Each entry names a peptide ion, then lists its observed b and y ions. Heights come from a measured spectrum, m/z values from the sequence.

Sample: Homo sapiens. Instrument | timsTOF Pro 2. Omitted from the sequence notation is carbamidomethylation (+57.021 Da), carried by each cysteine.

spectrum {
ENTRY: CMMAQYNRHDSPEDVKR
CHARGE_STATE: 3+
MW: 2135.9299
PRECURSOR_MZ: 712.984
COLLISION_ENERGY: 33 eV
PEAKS
402.28/333 y3
517.31/333 y4
619.82/451 y10++
622.21/183 b5
654.26/236 b10++
676.84/559 y11++
697.77/510 b11++
743.40/381 y6
758.37/521 y12++
810.82/446 b13++
822.40/317 y13++
830.44/161 y7
857.92/580 y14++
868.33/322 b14++
899.32/392 b7
923.44/360 y15++
945.46/295 y8
981.92/999 b16++
}

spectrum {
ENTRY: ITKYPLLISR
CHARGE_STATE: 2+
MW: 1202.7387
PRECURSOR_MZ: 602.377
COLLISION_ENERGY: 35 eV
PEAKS
343.23/362 b3
488.32/354 y4
506.30/785 b4
601.40/354 y5
603.35/302 b5
698.46/999 y6
829.52/230 b7
861.52/548 y7
989.61/455 y8
1029.63/40 b9
1090.66/250 y9
}

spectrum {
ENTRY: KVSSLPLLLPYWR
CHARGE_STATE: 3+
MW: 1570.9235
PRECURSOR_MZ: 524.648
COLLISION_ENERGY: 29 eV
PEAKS
311.16/714 y4++
315.20/571 b3
402.23/473 b4
419.77/804 b8++
515.32/593 b5
524.26/511 y3
529.31/601 y8++
612.37/143 b6
621.31/999 y4
725.46/826 b7
734.40/458 y5
838.54/278 b8
847.48/533 y6
951.62/556 b9
960.57/233 y7
1057.62/293 y8
}

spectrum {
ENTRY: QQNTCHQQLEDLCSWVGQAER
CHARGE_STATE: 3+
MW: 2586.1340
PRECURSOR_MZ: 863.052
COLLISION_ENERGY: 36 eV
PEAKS
304.16/270 y2
375.20/395 y3
423.22/576 y7++
466.73/999 y8++
503.26/603 y4
546.75/770 y9++
560.28/742 y5
569.76/361 b9++
634.28/76 b10++
659.35/479 y6
691.79/909 b11++
748.33/264 b12++
828.35/721 b13++
845.43/500 y7
932.46/402 y8
964.90/493 b15++
1014.44/458 b16++
1092.49/97 y9
1106.98/305 b18++
1205.57/139 y10
1267.55/312 b10
1320.60/243 y11
}